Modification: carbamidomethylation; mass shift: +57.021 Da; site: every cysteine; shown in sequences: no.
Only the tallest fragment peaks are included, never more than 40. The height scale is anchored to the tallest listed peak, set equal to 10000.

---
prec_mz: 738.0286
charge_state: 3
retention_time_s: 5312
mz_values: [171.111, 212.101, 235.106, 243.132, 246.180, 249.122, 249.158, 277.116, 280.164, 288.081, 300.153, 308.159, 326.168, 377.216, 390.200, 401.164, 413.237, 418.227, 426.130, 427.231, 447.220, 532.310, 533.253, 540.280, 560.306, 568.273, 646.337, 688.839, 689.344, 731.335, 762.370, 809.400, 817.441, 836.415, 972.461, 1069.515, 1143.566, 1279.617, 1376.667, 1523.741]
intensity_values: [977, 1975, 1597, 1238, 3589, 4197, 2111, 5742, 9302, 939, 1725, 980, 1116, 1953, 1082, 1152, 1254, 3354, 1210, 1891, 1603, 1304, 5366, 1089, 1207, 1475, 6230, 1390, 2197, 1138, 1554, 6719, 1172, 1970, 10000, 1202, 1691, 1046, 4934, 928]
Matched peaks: 246.180 -> y2 +VK, 418.227 -> y4 +GD, 533.253 -> y5 +D, 646.337 -> y6 +I, 809.400 -> y7 +Y, 972.461 -> y8 +Y, 1069.515 -> y9 +P, 1279.617 -> y11 +N[Ammonia-loss]L, 1376.667 -> y12 +P, 688.839 -> y12 2+, 1523.741 -> y13 +F, 762.370 -> y13 2+, 277.116 -> b2 +FE, 390.200 -> b3 +L, 447.220 -> b4 +G, 560.306 -> b5 +L, 689.344 -> b6 +E, 836.415 -> b7 +F, 1143.566 -> b10 +PN[Ammonia-loss]L, 249.122 -> a2, 532.310 -> a5, 171.111 -> internal-LG, 243.132 -> internal-EL, 288.081 -> internal-DGD, 300.153 -> internal-ELG, 308.159 -> internal-PN[Ammonia-loss]L, 401.164 -> internal-IDGD, 413.237 -> internal-ELGL, 568.273 -> internal-PN[Ammonia-loss]LPY, 731.335 -> internal-PN[Ammonia-loss]LPYY
What it could be:
  FELGLEFPN[Ammonia-loss]LPYYIDGDVK: favoured
Measured neutral mass: 2211.064 Da

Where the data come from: The sample was obtained from Mus musculus. Recorded for this sample: material: neutrophils; treatment: fMLP; bait GST-Rac1-G15A; extract: GST-Rac1-G15A pull-down, high-pH reversed-phase fractions. The digestion used trypsin. Fragmentation by HCD; spectra measured on Orbitrap Fusion Lumos.